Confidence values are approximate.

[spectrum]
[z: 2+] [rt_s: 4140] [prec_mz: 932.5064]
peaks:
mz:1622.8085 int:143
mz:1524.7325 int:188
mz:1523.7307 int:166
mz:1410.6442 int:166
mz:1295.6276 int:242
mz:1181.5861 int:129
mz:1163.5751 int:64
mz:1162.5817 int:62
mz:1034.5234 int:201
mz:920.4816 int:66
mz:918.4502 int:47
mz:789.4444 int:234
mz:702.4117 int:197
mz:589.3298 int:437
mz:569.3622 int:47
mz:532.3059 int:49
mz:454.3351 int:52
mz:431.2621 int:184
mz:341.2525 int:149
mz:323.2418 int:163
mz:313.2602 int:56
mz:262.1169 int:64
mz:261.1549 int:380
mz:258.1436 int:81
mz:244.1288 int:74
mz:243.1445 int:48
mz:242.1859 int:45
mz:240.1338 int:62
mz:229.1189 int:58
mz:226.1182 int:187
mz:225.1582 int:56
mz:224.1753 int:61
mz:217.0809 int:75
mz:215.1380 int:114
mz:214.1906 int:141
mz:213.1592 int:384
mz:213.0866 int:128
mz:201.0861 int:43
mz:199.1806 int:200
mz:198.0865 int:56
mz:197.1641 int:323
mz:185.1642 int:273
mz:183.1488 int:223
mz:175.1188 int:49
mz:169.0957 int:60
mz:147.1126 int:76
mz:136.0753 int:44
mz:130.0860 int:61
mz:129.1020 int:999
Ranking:
- KIVLDNFNMSLGTGLNK - 99%
Formula: C82H138N22O25S; Calculated mass: 1862.9924 Da; Mass error: +3.1 ppm; Matched intensity: 79%; Residues the ladder does not order: K1-I2, G14-L15
Ion assignments: y1-18 (129.1020), y1-17 (130.0860), y1 (147.1126), internal-IV-28 (185.1642), internal-IV (213.1592), a2 (214.1906), b2-18 (224.1753), b2-17 (225.1582), internal-LD (229.1189), internal-SLG-18 (240.1338), b2 (242.1859), y2-18 (243.1445), y2-17 (244.1288), internal-SLG (258.1436), y2 (261.1549), internal-NF (262.1169), a3 (313.2602), b3-18 (323.2418), b3 (341.2525), y4 (431.2621), b4 (454.3351), y5 (532.3059), b5 (569.3622), y6 (589.3298), y7 (702.4117), y8 (789.4444), y9 (920.4816), y10 (1034.5234), b10 (1162.5817), y11-18 (1163.5751), y11 (1181.5861), y12 (1295.6276), y13 (1410.6442), y14 (1523.7307), y14 M+1 (1524.7325), y15 (1622.8085)

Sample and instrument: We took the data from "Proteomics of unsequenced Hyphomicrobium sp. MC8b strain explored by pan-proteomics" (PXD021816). The sample under study is from Hyphomicrobium sp. MC8b. Experimental condition: strain: MC8b; material: cells; medium: mineral minimal medium; time: exponential phase; genome: PRJEB40967. The sample was digested using trypsin. The instrument in this experiment was Q Exactive HF.